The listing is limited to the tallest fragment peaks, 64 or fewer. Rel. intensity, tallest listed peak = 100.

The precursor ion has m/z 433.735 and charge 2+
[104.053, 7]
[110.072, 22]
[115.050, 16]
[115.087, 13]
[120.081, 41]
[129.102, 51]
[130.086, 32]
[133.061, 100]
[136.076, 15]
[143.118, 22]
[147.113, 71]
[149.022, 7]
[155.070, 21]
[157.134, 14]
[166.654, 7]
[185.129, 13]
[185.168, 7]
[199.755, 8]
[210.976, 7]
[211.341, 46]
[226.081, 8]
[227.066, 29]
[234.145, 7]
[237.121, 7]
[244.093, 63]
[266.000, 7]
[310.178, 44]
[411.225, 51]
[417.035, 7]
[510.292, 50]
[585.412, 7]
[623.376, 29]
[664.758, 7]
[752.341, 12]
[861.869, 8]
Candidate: DQIVTYK 99%
PTMs: none
Molecular formula: C39H63N9O13
Intensity explained: 52%
Organism: Bacillus subtilis
Order not fixed by the main ion series: D1-Q2
Annotation: 147.11 = y1+ | 244.09 = b2+ | 411.23 = y3+ | 129.10 = y1-H2O+ | 510.29 = y4+ | 310.18 = y2+ | 130.09 = y1-NH3+ | 227.07 = b2-NH3+ | 623.38 = y5+ | 136.08 = Imm-Y | 226.08 = b2-H2O+

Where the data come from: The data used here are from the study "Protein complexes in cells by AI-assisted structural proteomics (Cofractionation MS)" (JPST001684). The origin of the sample is Bacillus subtilis subsp. subtilis str. 168. Conditions of this sample: strain: 168. Enzymatic digestion was performed using trypsin. Data were collected on Q Exactive.